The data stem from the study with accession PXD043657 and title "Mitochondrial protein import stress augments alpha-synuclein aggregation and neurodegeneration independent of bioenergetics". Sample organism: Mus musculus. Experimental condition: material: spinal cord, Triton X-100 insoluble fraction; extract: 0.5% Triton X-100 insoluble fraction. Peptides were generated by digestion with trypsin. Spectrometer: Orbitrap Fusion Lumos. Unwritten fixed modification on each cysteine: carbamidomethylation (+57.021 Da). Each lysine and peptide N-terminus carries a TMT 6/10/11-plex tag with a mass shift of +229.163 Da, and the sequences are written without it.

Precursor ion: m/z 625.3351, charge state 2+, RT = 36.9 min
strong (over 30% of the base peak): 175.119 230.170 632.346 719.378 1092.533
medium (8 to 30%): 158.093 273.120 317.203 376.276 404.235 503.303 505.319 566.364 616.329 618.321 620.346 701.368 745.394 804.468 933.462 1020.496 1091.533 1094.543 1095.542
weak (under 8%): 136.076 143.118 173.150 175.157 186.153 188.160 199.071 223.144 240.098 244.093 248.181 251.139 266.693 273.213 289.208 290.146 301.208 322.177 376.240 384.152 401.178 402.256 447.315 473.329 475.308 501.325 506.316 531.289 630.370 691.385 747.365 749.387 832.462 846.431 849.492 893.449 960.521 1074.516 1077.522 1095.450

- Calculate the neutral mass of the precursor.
  The m/z less the proton mass (1.00728), all multiplied by 2, is 1248.656 Da.

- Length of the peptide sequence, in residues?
  Peptide length = 9 residues.

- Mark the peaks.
  - 175.119: y1 +R
- 290.146: y2 +N[Deamidated]
- 531.289: y4 +LQ
- 618.321: y5 +S
- 747.365: y6 +E
- 846.431: y7 +V
- 933.462: y8 +S
- 317.203: b1 +S
- 404.235: b2 +S
- 503.303: b3 +V
- 632.346: b4 +E
- 719.378: b5 +S
- 832.462: b6 +L
- 960.521: b7 +Q
- 158.093: y1-NH3
- 273.120: y2-NH3
- 401.178: y3-NH3
- 701.368: b5-H2O
- 289.208: a1
- 376.240: a2
- 475.308: a3
- 691.385: a5
- 804.468: a6
- 616.329: prec-H2O(2+)
- 244.093: QN[Deamidated] internal
- 230.170: cleaved tag

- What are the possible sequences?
  SSVESLQN[Deamidated]R
Estimated probability: 99%
Could also be: none found

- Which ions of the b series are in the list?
  b1, b2, b3, b4, b5, b6 and b7.